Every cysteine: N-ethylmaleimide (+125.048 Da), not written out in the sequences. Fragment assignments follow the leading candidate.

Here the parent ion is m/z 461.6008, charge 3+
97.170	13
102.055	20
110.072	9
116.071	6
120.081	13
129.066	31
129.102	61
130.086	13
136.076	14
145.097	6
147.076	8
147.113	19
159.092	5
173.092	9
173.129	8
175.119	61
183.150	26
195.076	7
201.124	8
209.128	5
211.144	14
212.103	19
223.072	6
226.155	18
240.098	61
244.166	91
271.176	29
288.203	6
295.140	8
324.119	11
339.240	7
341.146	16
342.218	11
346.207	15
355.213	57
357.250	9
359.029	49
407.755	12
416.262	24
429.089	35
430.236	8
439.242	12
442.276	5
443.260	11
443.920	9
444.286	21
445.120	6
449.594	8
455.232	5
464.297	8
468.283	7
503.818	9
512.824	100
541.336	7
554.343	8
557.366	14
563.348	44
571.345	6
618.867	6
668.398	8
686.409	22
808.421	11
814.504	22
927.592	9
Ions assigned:
102.055: a1+
129.102: y1-H2O+
130.086: y1-NH3+
147.113: y1+
173.129: LS-CO internal
183.150: PL-CO internal
201.124: LS internal
211.144: PL internal
226.155: y2-H2O+
240.098: b2-H2O+
244.166: y2+
339.240: y3-H2O+
341.146: b3-H2O+
342.218: y9+++
357.250: y3+
407.755: y7++
444.286: y4+
464.297: y8++
468.283: PLKE internal
503.818: y9-H2O++
512.824: y9++
554.343: y10-H2O++
557.366: y5+
563.348: y10++
618.867: y11-NH3++
668.398: y6-H2O+
686.409: y6+
808.421: b7-H2O+
814.504: y7+
927.592: y8+
Ranking:
1. EQTPLKELSLPK	near certain, 99%
Precursor error: -0.8 ppm
Matched intensity: 57%
Cleavages seen: 10 of 11
Protein match: Phosphoribosylformylglycinamidine synthase (Pfas, P35421)
Position in protein: 654-665
Taxon: Drosophila melanogaster
Neutral mass: 1381.781 Da
Order not shown by the fragments: E1-Q2

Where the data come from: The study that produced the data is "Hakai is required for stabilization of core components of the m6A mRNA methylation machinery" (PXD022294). Material from Drosophila melanogaster was analysed. Sample details: strain: S2R+; material: cells; genotype: control knockdown (lacZ dsRNA). Proteolysis: trypsin. Acquisition details: instrument Q Exactive Plus, fragmentation HCD.